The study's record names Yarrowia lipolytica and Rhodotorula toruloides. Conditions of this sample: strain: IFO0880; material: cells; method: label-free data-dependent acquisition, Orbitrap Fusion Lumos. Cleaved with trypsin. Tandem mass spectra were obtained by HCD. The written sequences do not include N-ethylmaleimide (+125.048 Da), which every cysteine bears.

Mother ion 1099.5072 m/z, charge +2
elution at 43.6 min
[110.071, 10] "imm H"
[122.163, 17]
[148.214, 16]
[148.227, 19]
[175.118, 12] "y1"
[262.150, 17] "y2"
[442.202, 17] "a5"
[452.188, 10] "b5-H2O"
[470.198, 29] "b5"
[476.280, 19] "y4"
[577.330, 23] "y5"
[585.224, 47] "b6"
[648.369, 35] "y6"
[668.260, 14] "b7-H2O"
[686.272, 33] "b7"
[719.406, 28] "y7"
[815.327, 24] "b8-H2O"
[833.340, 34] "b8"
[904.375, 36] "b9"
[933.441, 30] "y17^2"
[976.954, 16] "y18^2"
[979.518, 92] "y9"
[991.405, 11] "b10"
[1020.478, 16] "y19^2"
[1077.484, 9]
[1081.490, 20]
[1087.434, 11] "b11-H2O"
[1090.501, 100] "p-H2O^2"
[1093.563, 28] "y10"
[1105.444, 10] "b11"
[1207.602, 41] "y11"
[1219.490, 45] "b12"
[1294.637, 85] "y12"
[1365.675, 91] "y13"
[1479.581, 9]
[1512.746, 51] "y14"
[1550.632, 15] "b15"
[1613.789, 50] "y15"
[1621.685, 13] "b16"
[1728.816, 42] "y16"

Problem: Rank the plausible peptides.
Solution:
  ASSSHDTFASNNPYAATTLSR	99%

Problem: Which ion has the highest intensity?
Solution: m/z 1090.501 is identified as p-H2O^2, representing the whole peptide after loss of water.

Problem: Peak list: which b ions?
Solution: b5, b6, b7, b8, b9, b10, b11, b12, b15 and b16.